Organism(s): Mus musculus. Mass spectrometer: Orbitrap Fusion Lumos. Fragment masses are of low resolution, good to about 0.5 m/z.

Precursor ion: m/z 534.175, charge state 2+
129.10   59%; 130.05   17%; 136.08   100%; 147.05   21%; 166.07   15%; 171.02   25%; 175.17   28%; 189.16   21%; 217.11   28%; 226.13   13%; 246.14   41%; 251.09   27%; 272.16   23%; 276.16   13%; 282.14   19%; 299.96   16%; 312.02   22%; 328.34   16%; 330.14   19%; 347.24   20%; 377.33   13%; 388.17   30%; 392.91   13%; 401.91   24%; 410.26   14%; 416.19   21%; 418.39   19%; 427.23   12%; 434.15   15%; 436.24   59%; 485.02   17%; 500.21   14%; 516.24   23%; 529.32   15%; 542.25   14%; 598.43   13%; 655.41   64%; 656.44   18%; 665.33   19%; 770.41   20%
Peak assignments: 175.17 [y(1) +R] | 347.24 [y(3) +GD] | 217.11 [b(2) +TD] | 272.16 [y(2)-H2O] | 330.14 [y(3)-NH3] | 416.19 [y(4)-H3PO4] | 529.32 [y(5)-H3PO4] | 189.16 [a(2)] | 246.14 [a(3)]
Top hit: TDGS(ph)IS(ph)GDR 0.65; or T(ph)DGS(ph)ISGDR 0.20; or T(ph)DGSIS(ph)GDR 0.15
The peaks do not settle the modification site.